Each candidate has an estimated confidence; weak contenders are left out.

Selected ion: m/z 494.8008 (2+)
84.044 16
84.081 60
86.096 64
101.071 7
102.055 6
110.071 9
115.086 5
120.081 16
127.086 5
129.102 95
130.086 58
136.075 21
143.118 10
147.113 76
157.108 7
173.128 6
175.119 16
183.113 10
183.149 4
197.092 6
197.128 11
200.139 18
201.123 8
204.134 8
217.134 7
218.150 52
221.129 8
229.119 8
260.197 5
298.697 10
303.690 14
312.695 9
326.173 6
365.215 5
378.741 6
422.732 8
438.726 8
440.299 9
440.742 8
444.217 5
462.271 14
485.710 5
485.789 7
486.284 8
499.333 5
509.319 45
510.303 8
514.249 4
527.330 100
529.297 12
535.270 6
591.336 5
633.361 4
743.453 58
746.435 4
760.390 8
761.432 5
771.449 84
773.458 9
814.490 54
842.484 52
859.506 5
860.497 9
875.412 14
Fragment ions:
| m/z | ion |
|---|---|
| 84.081 | imm K-NH3 |
| 86.096 | imm L/I |
| 120.081 | imm F |
| 129.102 | y1-H2O+ |
| 130.086 | y1-NH3+ |
| 147.113 | y1+ |
| 200.139 | y2-H2O+ |
| 201.123 | y2-NH3+ |
| 218.150 | y2+ |
| 303.690 | b6-H2O++ |
| 312.695 | b6++ |
| 365.215 | y3+ |
| 440.299 | b4+ |
| 462.271 | y4+ |
| 486.284 | prec-NH3++ |
| 499.333 | a5+ |
| 509.319 | b5-H2O+ |
| 510.303 | b5-NH3+ |
| 527.330 | b5+ |
| 743.453 | a7+ |
| 771.449 | b7+ |
| 814.490 | a8+ |
| 842.484 | b8+ |
Proposed peptides:
1. RIVASPFAK, probability 99%
Molecular formula: C46H77N13O11
Error: +0.5 ppm
Organism: Pisum sativum
Measured neutral mass: 987.587 Da

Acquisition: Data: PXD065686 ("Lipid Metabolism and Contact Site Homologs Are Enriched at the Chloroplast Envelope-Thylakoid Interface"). The sample was sourced from Lathyrus oleraceus. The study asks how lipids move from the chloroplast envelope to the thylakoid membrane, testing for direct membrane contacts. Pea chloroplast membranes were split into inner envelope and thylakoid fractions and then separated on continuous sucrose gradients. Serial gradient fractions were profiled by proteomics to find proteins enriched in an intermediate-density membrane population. The sample: material: chloroplast membrane fraction; extract: sucrose gradient membrane fraction, in-gel tryptic digest. The proteins were cleaved with trypsin. The mass spectrometer was Orbitrap Eclipse.